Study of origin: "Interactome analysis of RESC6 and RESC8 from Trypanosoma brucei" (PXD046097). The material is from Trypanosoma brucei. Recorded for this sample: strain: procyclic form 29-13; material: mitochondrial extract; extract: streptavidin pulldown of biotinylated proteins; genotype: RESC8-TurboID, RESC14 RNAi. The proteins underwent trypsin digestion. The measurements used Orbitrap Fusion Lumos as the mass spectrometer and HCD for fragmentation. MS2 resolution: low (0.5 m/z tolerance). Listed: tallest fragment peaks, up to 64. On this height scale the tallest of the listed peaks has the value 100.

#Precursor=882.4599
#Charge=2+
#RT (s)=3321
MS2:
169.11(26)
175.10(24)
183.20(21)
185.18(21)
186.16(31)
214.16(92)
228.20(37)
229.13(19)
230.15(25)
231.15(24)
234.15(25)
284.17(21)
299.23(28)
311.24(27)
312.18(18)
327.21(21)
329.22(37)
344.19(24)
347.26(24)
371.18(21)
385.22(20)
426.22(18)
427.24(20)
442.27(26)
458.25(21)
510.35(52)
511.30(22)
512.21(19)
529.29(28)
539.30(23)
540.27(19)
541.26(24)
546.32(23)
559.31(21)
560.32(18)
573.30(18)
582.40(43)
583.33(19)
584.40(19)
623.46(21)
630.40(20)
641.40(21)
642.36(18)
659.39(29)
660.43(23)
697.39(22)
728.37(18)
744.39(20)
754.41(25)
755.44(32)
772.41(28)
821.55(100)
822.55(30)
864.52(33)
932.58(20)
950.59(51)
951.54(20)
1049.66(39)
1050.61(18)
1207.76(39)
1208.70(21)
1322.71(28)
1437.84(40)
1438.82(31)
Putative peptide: GGVLDDGTVEPTLYLSK (0.99)
Formula: C78H126N18O28; Error: +3.6 ppm; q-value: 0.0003; Protein: Uncharacterized protein (Tb11.01.3190, Q383E0); Protein's organism: Trypanosoma brucei; Precursor neutral mass: 1762.905 Da; Order taken from the database: G1-V3, G7-T8, P11-T12, S16-K17
Peak annotations: 186.16 (a3) | 214.16 (b3) | 234.15 (y2) | 299.23 (a4) | 327.21 (b4) | 347.26 (y3) | 442.27 (b5) | 510.35 (y4) | 511.30 (y4 13C) | 529.29 (a6) | 539.30 (b6-18) | 623.46 (y5) | 697.39 (b8-18) | 821.55 (y7) | 822.55 (y7 13C) | 932.58 (y8-18) | 950.59 (y8) | 951.54 (y8 13C) | 1049.66 (y9) | 1050.61 (y9 13C) | 1207.76 (y11) | 1208.70 (y11 13C) | 1322.71 (y12) | 1437.84 (y13) | 1438.82 (y13 13C)